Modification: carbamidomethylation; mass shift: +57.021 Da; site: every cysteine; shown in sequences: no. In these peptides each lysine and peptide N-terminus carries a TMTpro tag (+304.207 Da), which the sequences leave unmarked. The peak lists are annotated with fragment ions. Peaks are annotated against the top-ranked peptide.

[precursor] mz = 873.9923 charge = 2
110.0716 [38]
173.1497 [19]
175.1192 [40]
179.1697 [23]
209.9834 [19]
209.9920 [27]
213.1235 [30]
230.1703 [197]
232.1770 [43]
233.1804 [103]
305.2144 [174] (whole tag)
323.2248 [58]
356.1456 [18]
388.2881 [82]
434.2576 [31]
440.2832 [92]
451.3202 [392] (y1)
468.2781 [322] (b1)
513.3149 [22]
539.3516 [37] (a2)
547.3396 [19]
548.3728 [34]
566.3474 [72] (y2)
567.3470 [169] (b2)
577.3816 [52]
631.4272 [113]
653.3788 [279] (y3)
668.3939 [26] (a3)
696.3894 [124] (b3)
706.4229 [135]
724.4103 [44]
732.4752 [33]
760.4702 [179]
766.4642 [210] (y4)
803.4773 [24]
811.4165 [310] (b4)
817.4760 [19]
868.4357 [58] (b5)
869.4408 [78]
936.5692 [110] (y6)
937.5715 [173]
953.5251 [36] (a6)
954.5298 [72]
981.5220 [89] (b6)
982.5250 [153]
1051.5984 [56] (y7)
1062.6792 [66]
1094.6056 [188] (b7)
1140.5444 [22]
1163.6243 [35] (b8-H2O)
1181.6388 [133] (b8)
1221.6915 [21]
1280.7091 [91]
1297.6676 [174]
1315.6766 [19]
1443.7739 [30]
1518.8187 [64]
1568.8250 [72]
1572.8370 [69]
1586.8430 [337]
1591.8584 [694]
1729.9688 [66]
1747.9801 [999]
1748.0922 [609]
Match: YVEN[Deamidated]GIISDK, 99%
Monoisotopic mass: 1745.9697 Da; Cleavages seen: 9 of 9; Organism: Python bivittatus; Precursor neutral mass: 1745.970 Da; Residues the ladder does not order: none

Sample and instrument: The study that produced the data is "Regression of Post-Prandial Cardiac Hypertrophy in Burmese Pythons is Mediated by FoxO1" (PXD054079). Sampled organism(s): Python bivittatus. Recorded for this sample: material: heart ventricle tissue; mixed: pooled feeding timepoints (TMT multiplex). Digestion enzyme: trypsin. Acquisition was done on Q Exactive HF-X. Processing: isotope clusters collapsed and converted to charge 1; other peaks left as measured.